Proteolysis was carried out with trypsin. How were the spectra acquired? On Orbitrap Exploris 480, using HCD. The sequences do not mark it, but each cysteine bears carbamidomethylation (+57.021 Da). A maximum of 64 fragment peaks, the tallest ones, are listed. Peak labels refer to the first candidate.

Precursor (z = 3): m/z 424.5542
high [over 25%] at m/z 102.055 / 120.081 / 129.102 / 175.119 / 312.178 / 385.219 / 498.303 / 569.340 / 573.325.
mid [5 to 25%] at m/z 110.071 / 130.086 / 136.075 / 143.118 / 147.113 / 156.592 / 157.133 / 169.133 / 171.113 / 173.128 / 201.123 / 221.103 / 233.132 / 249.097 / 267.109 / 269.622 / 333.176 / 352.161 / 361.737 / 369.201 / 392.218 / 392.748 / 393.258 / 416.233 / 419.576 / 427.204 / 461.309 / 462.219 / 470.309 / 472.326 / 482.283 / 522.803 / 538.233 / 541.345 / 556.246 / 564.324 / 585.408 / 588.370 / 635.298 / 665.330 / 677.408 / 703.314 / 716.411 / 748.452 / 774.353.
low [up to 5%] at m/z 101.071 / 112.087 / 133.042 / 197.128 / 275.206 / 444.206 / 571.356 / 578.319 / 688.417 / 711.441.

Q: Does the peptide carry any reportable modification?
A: No modifications to list.

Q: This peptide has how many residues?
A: Peptide length = 10 residues.

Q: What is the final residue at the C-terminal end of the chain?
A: R = arginine.

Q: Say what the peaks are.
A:
  175.12 y1
  312.18 y2
  156.59 y2++
  427.20 y3
  556.25 y4
  703.31 y5
  352.16 y5++
  774.35 y6
  385.22 b3
  498.30 b4
  569.34 b5
  716.41 b6
  538.23 y4-H2O
  269.62 y4-H2O++
  120.08 b2-NH3++
  470.31 a4
  541.35 a5
  688.42 a6
  102.06 imm. E
  110.07 imm. H
  112.09 imm. R-NH3

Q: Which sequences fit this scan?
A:
1. RVELAFEDHR (very strong, 99%)

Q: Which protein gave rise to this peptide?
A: RagB/SusD family nutrient uptake outer membrane protein (GAN75_27010, A0A7J5JF51, Bacteroides thetaiotaomicron), residues 476 to 485; the same sequence is also encoded elsewhere (other genes: 16).

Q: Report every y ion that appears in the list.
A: y1, y2, y3, y4, y5 and y6.